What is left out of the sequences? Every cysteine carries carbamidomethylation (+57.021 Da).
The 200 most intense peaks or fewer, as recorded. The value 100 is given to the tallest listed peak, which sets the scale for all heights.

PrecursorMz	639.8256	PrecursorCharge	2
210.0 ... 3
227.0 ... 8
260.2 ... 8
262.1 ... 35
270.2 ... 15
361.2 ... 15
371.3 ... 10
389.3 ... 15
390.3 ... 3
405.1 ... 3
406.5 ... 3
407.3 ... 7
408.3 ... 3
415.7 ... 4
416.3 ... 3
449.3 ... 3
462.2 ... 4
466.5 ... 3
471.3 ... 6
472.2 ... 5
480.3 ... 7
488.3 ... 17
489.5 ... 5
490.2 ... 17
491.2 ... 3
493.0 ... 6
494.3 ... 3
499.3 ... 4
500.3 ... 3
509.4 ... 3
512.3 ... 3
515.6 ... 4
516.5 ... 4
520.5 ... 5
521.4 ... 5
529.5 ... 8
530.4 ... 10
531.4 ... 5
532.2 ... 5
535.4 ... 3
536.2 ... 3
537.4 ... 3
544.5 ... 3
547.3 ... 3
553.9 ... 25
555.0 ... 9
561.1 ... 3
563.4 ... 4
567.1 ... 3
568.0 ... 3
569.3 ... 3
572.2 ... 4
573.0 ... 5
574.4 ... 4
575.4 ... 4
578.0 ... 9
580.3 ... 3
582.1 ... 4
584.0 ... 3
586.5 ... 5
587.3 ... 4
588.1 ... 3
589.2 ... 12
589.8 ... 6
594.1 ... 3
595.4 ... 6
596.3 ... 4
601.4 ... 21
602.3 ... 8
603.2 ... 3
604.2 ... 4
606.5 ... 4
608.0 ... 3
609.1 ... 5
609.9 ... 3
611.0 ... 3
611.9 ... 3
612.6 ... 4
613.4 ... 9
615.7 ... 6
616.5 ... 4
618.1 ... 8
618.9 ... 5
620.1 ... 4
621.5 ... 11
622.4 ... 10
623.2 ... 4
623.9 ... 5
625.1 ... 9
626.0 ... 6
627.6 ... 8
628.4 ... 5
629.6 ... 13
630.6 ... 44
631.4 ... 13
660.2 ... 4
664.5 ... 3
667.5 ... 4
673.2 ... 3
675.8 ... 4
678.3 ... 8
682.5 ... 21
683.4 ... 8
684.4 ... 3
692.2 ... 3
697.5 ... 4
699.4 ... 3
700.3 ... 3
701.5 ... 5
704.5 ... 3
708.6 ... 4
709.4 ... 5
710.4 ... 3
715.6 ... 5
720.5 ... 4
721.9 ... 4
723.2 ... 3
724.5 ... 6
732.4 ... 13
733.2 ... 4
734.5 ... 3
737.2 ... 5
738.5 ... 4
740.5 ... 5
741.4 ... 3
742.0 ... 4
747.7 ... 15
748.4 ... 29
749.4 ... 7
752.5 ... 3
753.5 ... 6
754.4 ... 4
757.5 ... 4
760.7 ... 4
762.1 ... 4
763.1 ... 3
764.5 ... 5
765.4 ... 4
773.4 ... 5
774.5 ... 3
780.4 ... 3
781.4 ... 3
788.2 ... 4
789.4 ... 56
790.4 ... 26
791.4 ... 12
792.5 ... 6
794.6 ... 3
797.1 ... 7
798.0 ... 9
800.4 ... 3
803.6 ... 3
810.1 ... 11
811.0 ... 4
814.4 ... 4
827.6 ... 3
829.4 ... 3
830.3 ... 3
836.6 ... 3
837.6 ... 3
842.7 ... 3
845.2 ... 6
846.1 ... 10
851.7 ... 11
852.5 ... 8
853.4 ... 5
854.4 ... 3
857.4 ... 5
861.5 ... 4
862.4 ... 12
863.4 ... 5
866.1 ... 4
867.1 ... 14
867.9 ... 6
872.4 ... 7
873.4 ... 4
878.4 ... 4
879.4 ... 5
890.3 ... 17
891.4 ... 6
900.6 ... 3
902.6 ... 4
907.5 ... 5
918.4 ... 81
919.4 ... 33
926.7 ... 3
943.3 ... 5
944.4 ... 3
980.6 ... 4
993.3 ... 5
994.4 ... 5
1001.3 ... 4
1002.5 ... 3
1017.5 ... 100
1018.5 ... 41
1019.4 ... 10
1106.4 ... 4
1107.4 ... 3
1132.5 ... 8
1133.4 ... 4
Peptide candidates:
1. TCVEGMLVELK (99%)
PTMs: only the fixed ones; Mass error: +0.5 ppm; Share of listed intensity explained: 41%; Bond coverage: 9 of 10; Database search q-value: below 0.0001; Measured neutral mass: 1277.637 Da
Fragment matches: 260.2 (y2) | 262.1 (b2) | 361.2 (b3) | 389.3 (y3) | 390.3 (y3 iso1) | 462.2 (a4) | 488.3 (y4) | 489.5 (y4 iso1) | 490.2 (b4) | 491.2 (b4 iso1) | 547.3 (b5) | 601.4 (y5) | 602.3 (y5 iso1) | 630.6 (prec-H2O²⁺) | 660.2 (b6-H2O) | 678.3 (b6) | 732.4 (y6) | 733.2 (y6 iso1) | 773.4 (b7-H2O) | 774.5 (b7-H2O iso1) | 789.4 (y7) | 790.4 (y7 iso1) | 862.4 (a8) | 872.4 (b8-H2O) | 873.4 (b8-H2O iso1) | 890.3 (b8) | 891.4 (b8 iso1) | 918.4 (y8) | 919.4 (y8 iso1) | 1017.5 (y9) | 1018.5 (y9 iso1) | 1132.5 (b10) | 1133.4 (b10 iso1)

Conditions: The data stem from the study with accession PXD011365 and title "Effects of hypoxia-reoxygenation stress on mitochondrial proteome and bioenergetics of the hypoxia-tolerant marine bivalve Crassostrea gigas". The biological source of the sample is Magallana gigas. Experimental condition: material: gill mitochondria; extract: phosphoprotein-enriched mitochondrial proteins. The digest was prepared with trypsin. Fragment masses are of low resolution, good to about 0.5 m/z.